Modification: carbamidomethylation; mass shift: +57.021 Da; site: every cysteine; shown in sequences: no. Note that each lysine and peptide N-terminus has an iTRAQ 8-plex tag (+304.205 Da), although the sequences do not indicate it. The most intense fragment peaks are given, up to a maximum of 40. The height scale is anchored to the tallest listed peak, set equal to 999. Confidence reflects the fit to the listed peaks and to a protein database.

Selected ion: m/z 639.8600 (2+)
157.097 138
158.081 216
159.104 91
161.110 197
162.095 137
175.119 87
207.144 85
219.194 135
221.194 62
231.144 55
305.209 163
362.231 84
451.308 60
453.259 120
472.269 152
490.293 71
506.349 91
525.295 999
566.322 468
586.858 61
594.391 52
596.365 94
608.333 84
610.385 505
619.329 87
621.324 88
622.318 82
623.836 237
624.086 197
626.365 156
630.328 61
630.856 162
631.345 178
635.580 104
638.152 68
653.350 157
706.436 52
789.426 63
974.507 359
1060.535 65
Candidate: GQYPPGLSR, 0.98
Elemental formula: C50[13C]7H91N16[15N]O16 | Error: +1.5 ppm | Intensity explained: 15% | Bond coverage: 4 of 8 | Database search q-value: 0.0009 | Taxon: Phaeodactylum tricornutum | Measured neutral mass: 1277.705 Da | Residues the ladder does not order: P4-S8
What each peak is: 175.119 y1; 626.365 y6; 789.426 y7; 362.231 b1; 490.293 b2; 653.350 b3; 630.856 parent-H2O^2; 631.345 parent-NH3^2

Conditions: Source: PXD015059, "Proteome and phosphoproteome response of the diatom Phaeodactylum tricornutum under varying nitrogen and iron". Species sampled: Phaeodactylum tricornutum. Protein digestion was performed with trypsin. MS used: LTQ Orbitrap Velos.